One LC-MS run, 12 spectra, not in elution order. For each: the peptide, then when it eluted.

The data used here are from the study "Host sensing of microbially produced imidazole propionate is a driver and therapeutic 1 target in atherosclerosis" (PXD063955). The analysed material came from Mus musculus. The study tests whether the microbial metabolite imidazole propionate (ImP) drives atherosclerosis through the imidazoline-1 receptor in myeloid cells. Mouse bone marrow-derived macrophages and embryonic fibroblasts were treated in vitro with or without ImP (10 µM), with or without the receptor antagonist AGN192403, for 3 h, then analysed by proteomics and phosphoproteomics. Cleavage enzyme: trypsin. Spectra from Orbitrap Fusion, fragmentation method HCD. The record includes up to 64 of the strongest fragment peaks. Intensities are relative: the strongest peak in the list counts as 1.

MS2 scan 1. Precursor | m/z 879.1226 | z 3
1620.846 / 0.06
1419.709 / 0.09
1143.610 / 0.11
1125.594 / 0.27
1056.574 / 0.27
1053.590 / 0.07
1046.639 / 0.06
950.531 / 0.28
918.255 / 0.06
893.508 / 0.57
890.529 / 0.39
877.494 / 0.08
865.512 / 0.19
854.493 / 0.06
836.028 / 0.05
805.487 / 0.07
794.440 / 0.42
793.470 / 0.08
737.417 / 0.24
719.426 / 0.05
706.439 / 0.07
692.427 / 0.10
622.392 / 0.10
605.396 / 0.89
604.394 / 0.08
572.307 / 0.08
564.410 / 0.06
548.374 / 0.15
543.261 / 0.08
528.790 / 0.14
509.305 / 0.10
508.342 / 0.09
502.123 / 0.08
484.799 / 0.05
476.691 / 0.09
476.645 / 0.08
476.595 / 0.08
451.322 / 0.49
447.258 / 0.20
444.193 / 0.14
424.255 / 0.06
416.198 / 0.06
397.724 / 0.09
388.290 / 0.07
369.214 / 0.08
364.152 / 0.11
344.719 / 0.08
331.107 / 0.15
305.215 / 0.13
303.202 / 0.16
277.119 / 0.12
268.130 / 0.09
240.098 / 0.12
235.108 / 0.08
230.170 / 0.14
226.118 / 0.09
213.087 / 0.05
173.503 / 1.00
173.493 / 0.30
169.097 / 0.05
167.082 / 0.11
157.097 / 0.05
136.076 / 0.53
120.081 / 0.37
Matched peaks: 451.322 (y1 +K(tmtpro)); 508.342 (y2 +G); 605.396 (y3 +P); 303.202 (y3²⁺); 706.439 (y4 +T); 793.470 (y5 +S); 890.529 (y6 +P); 1053.590 (y7 +Y); 509.305 (b2 +(tmtpro)-GF); 622.392 (b3 +L); 737.417 (b4 +D); 794.440 (b5 +G); 893.508 (b6 +V); 1056.574 (b7 +Y); 1143.610 (b8 +S); 1419.709 (b10 +FE); 344.719 (y4-H2O²⁺); 1125.594 (b8-H2O); 865.512 (a6); 157.097 (internal GV); 235.108 (internal SF); 277.119 (internal FE); 364.152 (internal SFE); 120.081 (Imm-F); 136.076 (Imm-Y); 305.215 (tag ion)
Plausible peptides: {"(tmtpro)-GFLDGVYSFEYYPSTPGK(tmtpro)": "firm"}
Recorded at 285.5 min

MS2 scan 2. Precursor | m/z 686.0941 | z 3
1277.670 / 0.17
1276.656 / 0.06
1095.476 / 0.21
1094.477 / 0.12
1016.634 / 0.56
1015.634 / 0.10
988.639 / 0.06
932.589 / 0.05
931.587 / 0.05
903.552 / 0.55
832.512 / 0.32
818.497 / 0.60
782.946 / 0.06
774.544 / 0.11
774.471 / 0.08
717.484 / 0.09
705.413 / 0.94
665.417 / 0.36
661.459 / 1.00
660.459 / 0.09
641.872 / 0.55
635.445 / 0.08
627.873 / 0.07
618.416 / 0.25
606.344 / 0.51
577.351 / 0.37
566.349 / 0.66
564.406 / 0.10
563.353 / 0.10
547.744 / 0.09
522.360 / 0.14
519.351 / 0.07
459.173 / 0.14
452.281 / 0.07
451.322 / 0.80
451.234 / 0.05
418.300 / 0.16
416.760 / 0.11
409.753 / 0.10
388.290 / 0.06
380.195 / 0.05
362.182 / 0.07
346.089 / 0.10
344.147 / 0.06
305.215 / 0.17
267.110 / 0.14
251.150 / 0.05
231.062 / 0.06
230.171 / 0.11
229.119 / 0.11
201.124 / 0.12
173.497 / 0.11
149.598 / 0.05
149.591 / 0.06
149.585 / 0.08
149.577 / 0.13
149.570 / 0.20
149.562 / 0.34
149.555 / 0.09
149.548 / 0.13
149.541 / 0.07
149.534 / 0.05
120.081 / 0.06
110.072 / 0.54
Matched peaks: 451.322 (y1 +K(tmtpro)); 564.406 (y2 +L); 661.459 (y3 +P); 774.544 (y4 +I); 418.300 (b1 +(tmtpro)-I); 519.351 (b2 +T); 618.416 (b3 +V); 717.484 (b4 +V); 832.512 (b5 +D); 903.552 (b6 +A); 1016.634 (b7 +L); 577.351 (b8²⁺ +H); 641.872 (b9²⁺ +E); 988.639 (a7); 201.124 (internal TV); 251.150 (internal LH); 267.110 (internal HE); 362.182 (internal LHE-H2O); 380.195 (internal LHE); 451.234 (internal ALHE); 110.072 (Imm-H); 305.215 (tag ion)
Plausible peptides: {"(tmtpro)-ITVVDALHEIPLK(tmtpro)": "firm"}
Likely interfering peptide: (tmtpro)-SVDVILDDDLVDK(tmtpro) (3+, m/z 685.39): 566.349 (y2); 606.344 (b3); 665.417 (y3); 705.413 (b4); 818.497 (b5); 931.587 (b6); 1276.656 (b9)
Recorded at 247.2 min

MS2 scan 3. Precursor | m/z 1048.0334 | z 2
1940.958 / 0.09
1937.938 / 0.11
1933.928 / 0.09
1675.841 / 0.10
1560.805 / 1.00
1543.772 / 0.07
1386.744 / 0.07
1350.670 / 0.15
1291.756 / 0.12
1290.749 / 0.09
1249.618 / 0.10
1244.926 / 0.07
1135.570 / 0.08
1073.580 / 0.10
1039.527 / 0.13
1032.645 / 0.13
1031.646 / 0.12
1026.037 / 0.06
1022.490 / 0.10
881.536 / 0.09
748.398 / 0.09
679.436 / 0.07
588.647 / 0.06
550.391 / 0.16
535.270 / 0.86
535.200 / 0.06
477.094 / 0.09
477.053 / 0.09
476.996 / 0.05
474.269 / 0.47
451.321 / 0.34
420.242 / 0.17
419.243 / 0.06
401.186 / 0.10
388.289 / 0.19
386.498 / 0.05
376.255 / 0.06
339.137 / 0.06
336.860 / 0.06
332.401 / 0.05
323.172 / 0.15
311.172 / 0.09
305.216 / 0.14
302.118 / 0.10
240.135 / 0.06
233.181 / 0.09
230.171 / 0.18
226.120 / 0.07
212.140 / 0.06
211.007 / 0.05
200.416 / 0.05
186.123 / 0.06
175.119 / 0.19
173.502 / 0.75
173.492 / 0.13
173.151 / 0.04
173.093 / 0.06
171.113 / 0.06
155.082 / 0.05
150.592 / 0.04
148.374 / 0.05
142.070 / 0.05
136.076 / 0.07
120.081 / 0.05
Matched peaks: 175.119 (y1 +R); 474.269 (y4 +VAE); 1022.490 (y9); 1135.570 (y10 +L); 1249.618 (y11 +N); 1350.670 (y12 +T); 1560.805 (y14 +PL); 1675.841 (y15 +D); 420.242 (b1 +(tmtpro)-D); 535.270 (b2 +D); 1073.580 (b7); 1543.772 (y14-NH3); 1039.527 (p-NH3²⁺); 155.082 (internal TA-H2O); 171.113 (internal VA); 173.093 (internal TA); 120.081 (Imm-F); 305.216 (tag ion)
Plausible peptides: {"(tmtpro)-DDPLTNLNTAFDVAER": "firm"}
Recorded at 243.4 min

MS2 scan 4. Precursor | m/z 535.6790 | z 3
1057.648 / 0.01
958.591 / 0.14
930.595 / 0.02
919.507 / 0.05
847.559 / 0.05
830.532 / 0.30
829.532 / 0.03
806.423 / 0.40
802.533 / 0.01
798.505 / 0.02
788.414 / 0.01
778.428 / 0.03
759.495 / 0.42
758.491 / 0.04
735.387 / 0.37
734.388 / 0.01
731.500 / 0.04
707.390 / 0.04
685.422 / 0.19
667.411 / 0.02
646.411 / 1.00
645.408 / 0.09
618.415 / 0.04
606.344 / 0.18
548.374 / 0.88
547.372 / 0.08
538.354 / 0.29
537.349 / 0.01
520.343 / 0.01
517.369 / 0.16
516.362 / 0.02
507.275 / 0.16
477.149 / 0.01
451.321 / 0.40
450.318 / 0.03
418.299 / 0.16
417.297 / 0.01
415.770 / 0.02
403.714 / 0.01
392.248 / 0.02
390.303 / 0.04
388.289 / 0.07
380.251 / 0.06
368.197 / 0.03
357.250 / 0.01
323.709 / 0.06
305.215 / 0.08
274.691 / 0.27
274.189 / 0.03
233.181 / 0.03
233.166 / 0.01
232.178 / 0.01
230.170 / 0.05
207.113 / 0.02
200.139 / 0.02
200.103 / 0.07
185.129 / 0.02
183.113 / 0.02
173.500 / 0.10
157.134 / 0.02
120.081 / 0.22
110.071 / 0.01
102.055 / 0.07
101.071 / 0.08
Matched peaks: 451.321 (y1 +K(tmtpro)); 548.374 (y2 +P); 274.691 (y2²⁺); 418.299 (b1 +(tmtpro)-L); 517.369 (b2 +V); 646.411 (b3 +E); 759.495 (b4 +I); 830.532 (b5 +A); 958.591 (b6 +Q); 390.303 (a1); 618.415 (a3); 731.500 (a4); 802.533 (a5); 930.595 (a6); 157.134 (internal IA-CO); 185.129 (internal IA); 200.103 (internal AQ); 101.071 (Imm-Q); 102.055 (Imm-E); 305.215 (tag ion)
Plausible peptides: {"(tmtpro)-LVEIAQVPK(tmtpro)": "firm"}
Likely interfering peptide: (tmtpro)-SDVEAIFSK(tmtpro) (3+, m/z 535.31): 507.275 (b2); 538.354 (y2); 606.344 (b3); 685.422 (y3); 735.387 (b4); 798.505 (y4); 806.423 (b5); 919.507 (b6)
Recorded at 168.1 min

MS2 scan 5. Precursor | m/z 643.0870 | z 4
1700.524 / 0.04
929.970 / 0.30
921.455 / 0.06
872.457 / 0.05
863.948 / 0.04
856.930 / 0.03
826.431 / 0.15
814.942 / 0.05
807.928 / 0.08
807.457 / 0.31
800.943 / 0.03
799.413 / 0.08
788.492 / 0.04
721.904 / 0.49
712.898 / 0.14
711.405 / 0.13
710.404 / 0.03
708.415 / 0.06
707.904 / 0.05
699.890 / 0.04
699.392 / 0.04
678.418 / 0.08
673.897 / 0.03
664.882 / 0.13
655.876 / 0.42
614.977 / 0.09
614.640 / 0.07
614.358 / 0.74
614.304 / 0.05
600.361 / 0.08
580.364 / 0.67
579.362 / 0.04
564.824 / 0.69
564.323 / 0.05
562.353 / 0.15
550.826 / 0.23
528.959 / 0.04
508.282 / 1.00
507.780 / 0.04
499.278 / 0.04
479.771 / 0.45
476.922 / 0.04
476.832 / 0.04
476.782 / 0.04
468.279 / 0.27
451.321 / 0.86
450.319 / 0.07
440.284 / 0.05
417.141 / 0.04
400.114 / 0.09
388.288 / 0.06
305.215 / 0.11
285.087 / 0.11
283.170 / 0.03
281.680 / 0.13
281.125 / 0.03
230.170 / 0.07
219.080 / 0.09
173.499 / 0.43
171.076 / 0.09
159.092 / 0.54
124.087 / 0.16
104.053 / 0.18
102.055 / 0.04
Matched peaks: 451.321 (y1 +K(tmtpro)); 580.364 (y2 +E); 711.405 (y3 +M); 826.431 (y4 +D); 468.279 (b1 +(tmtpro)-Y); 678.418 (b3 +PI); 807.457 (b4 +E); 614.358 (b8²⁺); 664.882 (b9²⁺ +T); 721.904 (b10²⁺ +N); 814.942 (b11²⁺ +W); 872.457 (b12²⁺ +D); 929.970 (b13²⁺ +D); 562.353 (y2-H2O); 281.680 (y2-H2O²⁺); 655.876 (b9-H2O²⁺); 712.898 (b10-H2O²⁺); 863.948 (b12-NH3²⁺); 921.455 (b13-NH3²⁺); 440.284 (a1); 417.141 (internal WDD); 102.055 (Imm-E); 104.053 (Imm-M); 159.092 (Imm-W); 305.215 (tag ion)
Plausible peptides: {"(tmtpro)-YPIEHGIITNWDDMEK(tmtpro)": "firm"}
Recorded at 358.2 min

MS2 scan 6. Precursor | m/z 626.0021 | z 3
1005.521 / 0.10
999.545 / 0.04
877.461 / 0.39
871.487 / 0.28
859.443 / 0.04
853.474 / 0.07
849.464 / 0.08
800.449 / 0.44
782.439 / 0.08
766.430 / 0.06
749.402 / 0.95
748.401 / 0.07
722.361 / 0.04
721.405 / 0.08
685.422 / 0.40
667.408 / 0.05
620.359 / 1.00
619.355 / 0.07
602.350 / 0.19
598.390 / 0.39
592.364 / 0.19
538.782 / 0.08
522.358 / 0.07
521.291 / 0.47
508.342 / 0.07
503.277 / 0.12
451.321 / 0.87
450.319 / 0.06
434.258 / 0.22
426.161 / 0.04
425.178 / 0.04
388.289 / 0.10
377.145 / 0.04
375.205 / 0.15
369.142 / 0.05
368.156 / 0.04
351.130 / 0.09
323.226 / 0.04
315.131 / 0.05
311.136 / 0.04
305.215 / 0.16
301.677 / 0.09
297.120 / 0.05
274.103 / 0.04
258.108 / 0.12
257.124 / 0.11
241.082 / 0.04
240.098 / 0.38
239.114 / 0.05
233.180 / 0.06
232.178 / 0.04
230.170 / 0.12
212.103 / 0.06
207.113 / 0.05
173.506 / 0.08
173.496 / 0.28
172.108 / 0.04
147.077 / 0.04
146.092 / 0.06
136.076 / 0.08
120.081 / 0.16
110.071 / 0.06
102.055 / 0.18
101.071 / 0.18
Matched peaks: 451.321 (y1 +K(tmtpro)); 598.390 (y2 +F); 685.422 (y3 +S); 800.449 (y4 +D); 871.487 (y5 +A); 999.545 (y6 +Q); 434.258 (b1 +(tmtpro)-E); 521.291 (b2 +S); 620.359 (b3 +V); 749.402 (b4 +E); 877.461 (b5 +Q); 1005.521 (b6 +Q); 667.408 (y3-H2O); 782.439 (y4-H2O); 853.474 (y5-H2O); 503.277 (b2-H2O); 602.350 (b3-H2O); 859.443 (b5-H2O); 592.364 (a3); 721.405 (a4); 849.464 (a5); 240.098 (internal EQ-H2O); 257.124 (internal QQ); 258.108 (internal EQ); 274.103 (internal ADS); 315.131 (internal QAD); 101.071 (Imm-Q); 102.055 (Imm-E); 120.081 (Imm-F); 305.215 (tag ion)
Plausible peptides: {"(tmtpro)-ESVEQQADSFK(tmtpro)": "firm"}
Recorded at 93.1 min

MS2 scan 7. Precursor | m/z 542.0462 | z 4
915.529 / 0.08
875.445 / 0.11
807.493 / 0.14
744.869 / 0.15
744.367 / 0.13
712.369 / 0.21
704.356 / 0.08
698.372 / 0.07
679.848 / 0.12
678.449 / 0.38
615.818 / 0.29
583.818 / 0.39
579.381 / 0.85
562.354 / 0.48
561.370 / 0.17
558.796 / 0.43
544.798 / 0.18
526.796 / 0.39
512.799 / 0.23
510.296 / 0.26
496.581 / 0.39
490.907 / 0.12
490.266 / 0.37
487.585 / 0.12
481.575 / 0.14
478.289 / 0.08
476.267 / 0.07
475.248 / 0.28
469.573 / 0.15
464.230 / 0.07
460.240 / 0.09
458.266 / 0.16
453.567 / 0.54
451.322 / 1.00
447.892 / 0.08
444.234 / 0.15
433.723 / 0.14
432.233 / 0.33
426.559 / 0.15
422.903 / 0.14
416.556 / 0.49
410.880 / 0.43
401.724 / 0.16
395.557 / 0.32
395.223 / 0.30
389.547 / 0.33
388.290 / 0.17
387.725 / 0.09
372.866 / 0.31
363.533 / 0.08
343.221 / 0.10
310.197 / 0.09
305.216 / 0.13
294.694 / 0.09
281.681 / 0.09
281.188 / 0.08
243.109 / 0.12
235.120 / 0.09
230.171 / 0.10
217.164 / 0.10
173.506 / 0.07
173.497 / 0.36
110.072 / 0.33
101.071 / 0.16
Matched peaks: 451.322 (y1 +K(tmtpro)); 579.381 (y2 +Q); 678.449 (y3 +V); 807.493 (y4 +E); 433.723 (b4²⁺); 490.266 (b5²⁺ +L); 558.796 (b6²⁺ +H); 372.866 (b6³⁺); 615.818 (b7²⁺ +N); 410.880 (b7³⁺); 679.848 (b8²⁺ +Q); 453.567 (b8³⁺); 744.367 (b9²⁺ +E); 496.581 (b9³⁺); 561.370 (y2-H2O); 562.354 (y2-NH3); 281.681 (y2-NH3²⁺); 915.529 (b5-CH4SO); 243.109 (internal NQ); 101.071 (Imm-Q); 110.072 (Imm-H); 305.216 (tag ion); 744.869 (b9²⁺ iso1)
Plausible peptides: {"(tmtpro)-RM(ox)EELHNQEVQK(tmtpro)": "firm"}
Recorded at 23.0 min

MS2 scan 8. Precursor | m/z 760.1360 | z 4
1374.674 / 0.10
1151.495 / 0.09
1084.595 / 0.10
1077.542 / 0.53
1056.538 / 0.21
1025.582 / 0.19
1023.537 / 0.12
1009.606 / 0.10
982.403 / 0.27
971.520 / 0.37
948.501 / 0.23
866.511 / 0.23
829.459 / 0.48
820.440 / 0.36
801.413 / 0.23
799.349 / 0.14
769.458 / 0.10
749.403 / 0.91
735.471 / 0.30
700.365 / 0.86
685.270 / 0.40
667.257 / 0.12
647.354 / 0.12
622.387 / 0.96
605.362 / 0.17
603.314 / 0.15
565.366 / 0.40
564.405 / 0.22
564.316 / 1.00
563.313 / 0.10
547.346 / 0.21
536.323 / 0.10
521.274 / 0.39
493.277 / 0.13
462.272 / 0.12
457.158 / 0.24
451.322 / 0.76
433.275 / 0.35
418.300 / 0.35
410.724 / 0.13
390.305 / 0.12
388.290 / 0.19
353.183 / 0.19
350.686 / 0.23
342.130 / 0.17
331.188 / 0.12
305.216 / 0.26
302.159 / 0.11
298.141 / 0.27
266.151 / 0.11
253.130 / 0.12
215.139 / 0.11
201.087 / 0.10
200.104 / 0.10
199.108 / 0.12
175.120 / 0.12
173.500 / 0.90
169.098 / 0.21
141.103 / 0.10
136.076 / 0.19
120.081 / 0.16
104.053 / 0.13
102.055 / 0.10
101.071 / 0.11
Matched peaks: 451.322 (y1 +K(tmtpro)); 565.366 (y2 +N); 622.387 (y3 +G); 735.471 (y4 +L); 866.511 (y5 +M); 418.300 (b1 +(tmtpro)-I); 547.346 (b2 +E); 749.403 (b4 +SD); 820.440 (b5 +A); 948.501 (b6 +Q); 1077.542 (b7 +E); 1374.674 (b10 +PAE); 605.362 (y3-NH3); 390.305 (a1); 298.141 (internal EPA); 342.130 (internal PED); 457.158 (internal PEDD); 685.270 (internal PEDDLD); 101.071 (Imm-Q); 102.055 (Imm-E); 104.053 (Imm-M); 305.216 (tag ion)
Plausible peptides: {"(tmtpro)-IESDAQEPAEPEDDLDIMLGNK(tmtpro)": "firm"}
Recorded at 261.5 min

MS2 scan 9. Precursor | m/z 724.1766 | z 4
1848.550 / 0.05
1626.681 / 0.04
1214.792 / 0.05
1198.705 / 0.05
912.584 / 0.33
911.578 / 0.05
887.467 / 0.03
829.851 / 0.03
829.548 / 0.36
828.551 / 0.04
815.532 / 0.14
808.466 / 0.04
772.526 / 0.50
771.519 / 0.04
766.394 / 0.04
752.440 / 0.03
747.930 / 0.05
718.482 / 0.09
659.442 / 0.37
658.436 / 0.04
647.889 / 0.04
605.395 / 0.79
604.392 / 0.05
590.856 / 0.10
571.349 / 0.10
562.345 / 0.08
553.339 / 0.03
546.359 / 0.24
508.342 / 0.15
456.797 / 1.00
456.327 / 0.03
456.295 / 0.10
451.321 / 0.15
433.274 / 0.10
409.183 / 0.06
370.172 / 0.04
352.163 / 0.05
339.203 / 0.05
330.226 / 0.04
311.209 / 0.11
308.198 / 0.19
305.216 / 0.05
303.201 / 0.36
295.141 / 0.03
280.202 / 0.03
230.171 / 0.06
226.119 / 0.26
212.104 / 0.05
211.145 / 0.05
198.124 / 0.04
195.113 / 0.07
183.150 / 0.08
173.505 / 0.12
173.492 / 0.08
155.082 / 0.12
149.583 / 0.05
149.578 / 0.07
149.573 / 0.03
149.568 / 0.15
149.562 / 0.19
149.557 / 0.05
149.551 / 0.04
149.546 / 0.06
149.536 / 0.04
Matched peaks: 451.321 (y1 +K(tmtpro)); 508.342 (y2 +G); 605.395 (y3 +P); 303.201 (y3²⁺); 718.482 (y4 +L); 815.532 (y5 +P); 912.584 (y6 +P); 456.797 (y6²⁺); 433.274 (b1 +(tmtpro)-Q); 546.359 (b2 +I); 659.442 (b3 +L); 772.526 (b4 +L); 829.548 (b5 +G); 1198.705 (b9); 155.082 (internal GP); 183.150 (internal LP-CO); 195.113 (internal PP); 211.145 (internal LP); 212.104 (internal PN); 226.119 (internal PGA); 308.198 (internal LPP); 339.203 (internal PGAL); 370.172 (internal GPNT); 305.216 (tag ion)
Plausible peptides: {"(tmtpro)-QILLGPNTGLSGGMPGALPPLPGK(tmtpro)": "firm"}
Recorded at 292.4 min

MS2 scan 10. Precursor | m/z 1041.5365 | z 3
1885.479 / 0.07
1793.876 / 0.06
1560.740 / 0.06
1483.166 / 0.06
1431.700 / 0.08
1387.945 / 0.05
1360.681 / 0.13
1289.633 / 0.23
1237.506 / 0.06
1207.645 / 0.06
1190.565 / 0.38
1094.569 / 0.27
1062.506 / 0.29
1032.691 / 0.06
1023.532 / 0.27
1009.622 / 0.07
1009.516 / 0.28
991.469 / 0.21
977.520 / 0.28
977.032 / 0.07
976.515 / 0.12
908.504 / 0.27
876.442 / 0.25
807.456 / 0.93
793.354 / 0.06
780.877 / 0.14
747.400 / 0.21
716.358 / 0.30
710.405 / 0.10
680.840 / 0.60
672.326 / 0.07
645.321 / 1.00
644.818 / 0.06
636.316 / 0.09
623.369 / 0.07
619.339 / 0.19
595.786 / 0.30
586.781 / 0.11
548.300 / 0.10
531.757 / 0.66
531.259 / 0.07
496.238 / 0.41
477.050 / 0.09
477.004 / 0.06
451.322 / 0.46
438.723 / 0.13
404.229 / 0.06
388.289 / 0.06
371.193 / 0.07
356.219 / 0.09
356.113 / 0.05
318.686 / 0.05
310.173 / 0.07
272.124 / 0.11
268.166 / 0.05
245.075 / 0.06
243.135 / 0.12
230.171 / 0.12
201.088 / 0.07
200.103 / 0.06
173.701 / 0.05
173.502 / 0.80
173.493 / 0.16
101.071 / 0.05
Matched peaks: 451.322 (y1 +K(tmtpro)); 623.369 (y3 +GD); 710.405 (y4 +S); 807.456 (y5 +P); 404.229 (y5²⁺); 908.504 (y6 +T); 1023.532 (y7 +D); 1094.569 (y8 +A); 1207.645 (y9 +I); 548.300 (b2 +(tmtpro)-DQ); 619.339 (b3 +A); 747.400 (b4 +Q); 876.442 (b5 +E); 991.469 (b6 +D); 1062.506 (b7 +A); 1190.565 (b8 +Q); 1289.633 (b9 +V); 1360.681 (b10 +A); 1431.700 (b11 +A); 1560.740 (b12 +E); 272.124 (internal AAE); 356.219 (internal EIL); 371.193 (internal VAAE); 101.071 (Imm-Q)
Plausible peptides: {"(tmtpro)-DQAQEDAQVAAEILEIADTPSGDK(tmtpro)": "firm"}
Recorded at 307.4 min

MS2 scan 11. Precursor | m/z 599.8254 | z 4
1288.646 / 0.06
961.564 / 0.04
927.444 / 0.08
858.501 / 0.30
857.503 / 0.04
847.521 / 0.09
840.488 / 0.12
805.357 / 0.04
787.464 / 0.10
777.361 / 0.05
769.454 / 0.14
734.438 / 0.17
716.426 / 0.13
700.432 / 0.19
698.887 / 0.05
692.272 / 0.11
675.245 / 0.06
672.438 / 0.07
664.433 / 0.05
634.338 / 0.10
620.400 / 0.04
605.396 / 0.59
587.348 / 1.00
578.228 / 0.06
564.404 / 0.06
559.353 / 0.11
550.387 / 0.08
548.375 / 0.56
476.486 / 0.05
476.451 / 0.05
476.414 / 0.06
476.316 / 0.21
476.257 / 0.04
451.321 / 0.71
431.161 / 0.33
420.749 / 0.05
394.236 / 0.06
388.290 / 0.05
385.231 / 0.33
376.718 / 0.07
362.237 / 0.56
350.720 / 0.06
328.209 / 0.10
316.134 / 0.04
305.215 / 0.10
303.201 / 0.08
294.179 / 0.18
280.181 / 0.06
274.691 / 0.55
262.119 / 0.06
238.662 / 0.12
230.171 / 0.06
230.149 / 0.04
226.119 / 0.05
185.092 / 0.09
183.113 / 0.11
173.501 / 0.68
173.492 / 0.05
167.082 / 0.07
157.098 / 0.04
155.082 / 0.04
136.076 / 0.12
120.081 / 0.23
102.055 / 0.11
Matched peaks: 451.321 (y1 +K(tmtpro)); 548.375 (y2 +P); 274.691 (y2²⁺); 605.396 (y3 +G); 303.201 (y3²⁺); 734.438 (y4 +E); 847.521 (y5 +L); 961.564 (y6 +N); 362.237 (b1 +(tmtpro)-G); 587.348 (b3 +PQ); 700.432 (b4 +I); 787.464 (b5 +S); 858.501 (b6 +A); 1288.646 (b10); 716.426 (y4-H2O); 769.454 (b5-H2O); 840.488 (b6-H2O); 559.353 (a3); 672.438 (a4); 155.082 (internal GP); 157.098 (internal PS-CO); 167.082 (internal PS-H2O); 185.092 (internal PS); 226.119 (internal PQ); 262.119 (internal FN); 316.134 (internal PSM); 431.161 (internal PSMD); 578.228 (internal PSMDF); 692.272 (internal PSMDFN); 102.055 (Imm-E); 120.081 (Imm-F); 305.215 (tag ion)
Plausible peptides: {"(tmtpro)-GPQISAPSMDFNLEGPK(tmtpro)": "firm"}
Recorded at 221.4 min

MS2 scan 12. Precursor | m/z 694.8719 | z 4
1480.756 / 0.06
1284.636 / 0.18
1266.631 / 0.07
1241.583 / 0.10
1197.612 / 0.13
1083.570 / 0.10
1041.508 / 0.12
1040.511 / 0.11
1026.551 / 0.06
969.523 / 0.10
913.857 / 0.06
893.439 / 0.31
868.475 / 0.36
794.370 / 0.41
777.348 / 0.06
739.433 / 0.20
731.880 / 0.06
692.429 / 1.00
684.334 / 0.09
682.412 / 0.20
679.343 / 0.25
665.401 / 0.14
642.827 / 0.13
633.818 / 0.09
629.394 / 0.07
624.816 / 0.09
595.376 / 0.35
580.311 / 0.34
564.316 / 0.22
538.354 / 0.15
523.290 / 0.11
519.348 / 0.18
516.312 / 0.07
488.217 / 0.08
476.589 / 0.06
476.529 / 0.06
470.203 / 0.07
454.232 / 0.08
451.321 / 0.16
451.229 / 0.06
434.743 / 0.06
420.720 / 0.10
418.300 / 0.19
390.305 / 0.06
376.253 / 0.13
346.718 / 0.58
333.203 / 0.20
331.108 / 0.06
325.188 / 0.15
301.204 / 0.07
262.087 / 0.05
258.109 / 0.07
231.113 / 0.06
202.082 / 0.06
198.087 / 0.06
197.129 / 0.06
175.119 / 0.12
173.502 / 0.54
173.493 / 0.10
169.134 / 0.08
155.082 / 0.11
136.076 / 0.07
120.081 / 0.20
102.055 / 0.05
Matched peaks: 451.321 (y1 +K(tmtpro)); 538.354 (y2 +S); 595.376 (y3 +G); 692.429 (y4 +P); 346.718 (y4²⁺); 418.300 (b1 +(tmtpro)-I); 519.348 (b2 +T); 682.412 (b3 +Y); 739.433 (b4 +G); 868.475 (b5 +E); 969.523 (b6 +T); 1026.551 (b7 +G); 1083.570 (b8 +G); 1197.612 (b9 +N); 1284.636 (b10 +S); 1480.756 (b12 +PV); 1266.631 (b10-H2O); 390.305 (a1); 155.082 (internal PG); 169.134 (internal PV-CO); 197.129 (internal PV); 202.082 (internal NS); 258.109 (internal QE); 325.188 (internal PVQ); 454.232 (internal PVQE); 102.055 (Imm-E); 120.081 (Imm-F); 136.076 (Imm-Y)
Plausible peptides: {"(tmtpro)-ITYGETGGNSPVQEFTVPGSK(tmtpro)": "firm"}
Recorded at 199.5 min